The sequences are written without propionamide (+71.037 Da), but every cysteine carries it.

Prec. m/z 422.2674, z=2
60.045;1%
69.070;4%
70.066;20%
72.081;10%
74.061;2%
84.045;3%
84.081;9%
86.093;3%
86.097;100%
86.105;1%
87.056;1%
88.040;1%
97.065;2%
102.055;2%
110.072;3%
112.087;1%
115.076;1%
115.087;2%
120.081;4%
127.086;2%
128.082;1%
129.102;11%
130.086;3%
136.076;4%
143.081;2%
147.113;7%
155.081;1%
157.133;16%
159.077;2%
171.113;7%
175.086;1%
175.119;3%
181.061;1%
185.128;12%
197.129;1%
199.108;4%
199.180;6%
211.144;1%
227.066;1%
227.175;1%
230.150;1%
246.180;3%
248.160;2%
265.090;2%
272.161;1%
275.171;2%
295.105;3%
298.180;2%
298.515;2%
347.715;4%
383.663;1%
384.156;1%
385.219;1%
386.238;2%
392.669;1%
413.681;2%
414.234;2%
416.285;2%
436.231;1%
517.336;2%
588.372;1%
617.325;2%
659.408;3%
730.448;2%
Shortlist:
1) IAAATGLVK, 95%
Chemical formula: C38H70N10O11
Precursor error: -2.7 ppm
Intensity explained: 64%
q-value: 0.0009
Protein match: Beta-synuclein (SNCB, Q16143)
Protein positions: 77-85
Organism: Homo sapiens
Termini: one end was not made by the enzyme
Labelled peaks: immonium L/I at 86.097, a_2 at 157.133, b_2 at 185.128, y_1-H2O at 129.102, immonium V at 72.081, immonium K-NH3 at 84.081, internal GL at 171.113, y_1 at 147.113, y_1-NH3 at 130.086, y_7 at 659.408, y_2 at 246.180, internal AA at 143.081, y_8 at 730.448, y_4 at 416.285, immonium T at 74.061, internal AA-CO at 115.087, y_5 at 517.336, internal TG at 159.077, y_6 at 588.372, internal TGL at 272.161

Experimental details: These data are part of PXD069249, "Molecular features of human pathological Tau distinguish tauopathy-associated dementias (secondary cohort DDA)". Species sampled: Homo sapiens. Proteins were digested with trypsin. Instrument = Q Exactive HF; fragmentation = HCD.